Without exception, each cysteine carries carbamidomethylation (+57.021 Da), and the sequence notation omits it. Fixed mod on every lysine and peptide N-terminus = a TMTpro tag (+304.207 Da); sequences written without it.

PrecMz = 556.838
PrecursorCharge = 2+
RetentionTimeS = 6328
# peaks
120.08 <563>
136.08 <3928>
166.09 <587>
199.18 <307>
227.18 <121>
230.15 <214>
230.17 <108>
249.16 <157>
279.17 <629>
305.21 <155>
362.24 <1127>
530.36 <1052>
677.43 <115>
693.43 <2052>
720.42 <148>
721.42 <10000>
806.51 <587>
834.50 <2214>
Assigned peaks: 166.09 y1, 279.17 y2, 362.24 b1, 721.42 b4, 834.50 b5, 530.36 a3, 693.43 a4, 806.51 a5, 199.18 internal-LL-CO, 227.18 internal-LL, 120.08 Imm-F, 136.08 Imm-Y, 305.21 cleaved tag
Ranked matches:
1) GPVYLLF (confidence 45%)
2) GPVYLIF (confidence 45%)
Mass alone cannot separate the I and L versions.
Precursor neutral mass: 1111.661 Da

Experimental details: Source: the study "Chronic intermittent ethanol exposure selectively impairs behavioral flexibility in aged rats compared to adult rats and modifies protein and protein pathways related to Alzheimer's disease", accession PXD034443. Species sampled: Rattus norvegicus. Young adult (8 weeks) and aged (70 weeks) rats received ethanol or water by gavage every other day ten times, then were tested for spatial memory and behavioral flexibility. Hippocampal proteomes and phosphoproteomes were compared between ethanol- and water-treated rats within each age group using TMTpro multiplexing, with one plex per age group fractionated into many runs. Conditions of this sample: material: hippocampus; time: young adult (8 weeks old at start); tmt mix: ethanol gavage and water gavage rats; fraction: 16. The protease here was trypsin. MS instrument: Q Exactive HF.